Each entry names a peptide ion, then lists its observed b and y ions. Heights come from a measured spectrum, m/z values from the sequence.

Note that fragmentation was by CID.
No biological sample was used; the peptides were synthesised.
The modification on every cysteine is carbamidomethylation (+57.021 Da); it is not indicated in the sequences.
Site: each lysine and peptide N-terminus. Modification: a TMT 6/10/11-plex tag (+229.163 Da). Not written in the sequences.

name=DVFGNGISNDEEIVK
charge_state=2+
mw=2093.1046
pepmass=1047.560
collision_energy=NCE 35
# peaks
345.197|0.38 = b1
376.276|0.57 = y1
444.266|0.30 = b2
475.344|0.39 = y2
588.428|0.42 = y3
591.334|0.39 = b3
648.355|0.24 = b4
717.471|0.33 = y4
752.396|0.01 = y12^2
762.398|0.44 = b5
819.420|0.48 = b6
825.930|0.02 = y13^2
846.513|1.00 = y5
875.465|0.02 = y14^2
932.504|0.85 = b7
961.540|0.25 = y6
1019.536|0.40 = b8
1075.583|0.20 = y7
1133.579|0.19 = b9
1162.615|0.91 = y8
1248.606|1.00 = b10
1275.699|0.15 = y9
1332.721|0.40 = y10
1377.648|0.21 = b11
1446.764|0.16 = y11
1503.785|0.41 = y12
1506.691|0.45 = b12
1619.775|0.31 = b13
1650.854|0.26 = y13
1718.844|0.41 = b14
1749.922|0.16 = y14

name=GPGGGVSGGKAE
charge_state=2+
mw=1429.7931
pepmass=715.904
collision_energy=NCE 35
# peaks
287.192|0.14 = b1
384.244|0.02 = b2
389.219|0.01 = y6^2
438.753|0.03 = y7^2
441.266|0.07 = b3
467.264|0.08 = y8^2
495.775|0.01 = y9^2
498.287|0.10 = b4
524.285|0.03 = y10^2
555.309|0.18 = b5
572.812|0.20 = y11^2
576.355|0.11 = y3
606.859|1.00 = b10^2
633.377|0.30 = y4
642.377|0.61 = b11^2
654.377|0.31 = b6
690.398|0.28 = y5
741.409|0.15 = b7
777.430|0.47 = y6
798.431|0.06 = b8
855.452|0.06 = b9
876.499|0.11 = y7
933.520|0.13 = y8
990.542|0.12 = y9
1047.563|0.07 = y10
1144.616|0.43 = y11

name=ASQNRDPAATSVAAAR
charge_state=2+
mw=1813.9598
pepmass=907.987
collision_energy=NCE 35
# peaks
301.207|0.01 = b1
388.239|0.02 = b2
487.299|0.01 = y5
516.298|0.02 = b3
535.283|0.01 = b8^2
574.331|0.02 = y6
621.325|0.01 = b10^2
630.341|0.04 = b4
650.342|0.01 = y13^2
664.841|0.05 = b11^2
675.378|0.02 = y7
714.371|0.06 = y14^2
746.416|0.03 = y8
749.894|0.18 = b13^2
757.887|0.01 = y15^2
785.413|0.15 = b14^2
786.442|0.08 = b5
820.931|0.13 = b15^2
901.469|0.54 = b6
914.505|1.00 = y10
1029.532|0.07 = y11
1069.559|0.01 = b8
1140.596|0.01 = b9
1427.744|0.01 = b12
1498.781|0.02 = b13
1569.818|0.01 = b14
1640.855|0.09 = b15

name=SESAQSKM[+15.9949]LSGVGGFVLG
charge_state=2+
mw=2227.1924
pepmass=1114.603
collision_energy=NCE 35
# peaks
446.245|0.05 = b2
533.277|0.03 = b3
604.314|0.04 = b4
705.393|0.02 = y8
718.895|0.05 = b9^2
732.373|0.07 = b5
762.411|0.05 = b10^2
790.921|0.13 = b11^2
792.425|0.04 = y9
812.950|0.03 = y14^2
819.405|0.02 = b6
840.456|0.34 = b12^2
868.966|0.12 = b13^2
897.477|0.16 = b14^2
905.509|0.01 = y10
956.506|0.01 = y17^2
971.011|0.65 = b15^2
1020.545|1.00 = b16^2
1052.544|0.01 = y11
1077.088|0.73 = b17^2
1176.662|0.06 = b7
1323.698|0.02 = b8
1409.802|0.02 = y12
1436.782|0.05 = b9
1496.834|0.03 = y13
1523.814|0.04 = b10
1580.835|0.01 = b11
1624.893|0.01 = y14
1679.904|0.03 = b12
1782.962|0.02 = y16

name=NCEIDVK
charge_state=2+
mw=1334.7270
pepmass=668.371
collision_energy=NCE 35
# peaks
344.213|0.06 = b1
376.276|0.16 = y1
475.344|0.86 = y2
504.244|0.05 = b2
590.371|0.13 = y3
633.286|0.18 = b3
703.455|0.11 = y4
746.370|0.09 = b4
832.498|0.06 = y5
861.397|1.00 = b5
960.466|0.11 = b6
992.528|0.08 = y6

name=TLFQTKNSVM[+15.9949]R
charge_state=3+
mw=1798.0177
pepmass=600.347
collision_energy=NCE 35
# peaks
175.119|0.06 = y1
331.218|0.15 = b1
421.223|0.02 = y3
444.302|0.21 = b2
490.281|0.06 = y6^2
508.255|0.09 = y4
540.805|0.17 = y7^2
589.371|0.36 = b6^2
622.298|0.04 = y5
646.392|0.53 = b7^2
678.369|0.09 = y9^2
689.908|0.34 = b8^2
719.429|0.11 = b4
734.911|0.15 = y10^2
739.443|1.00 = b9^2
812.960|0.60 = b10^2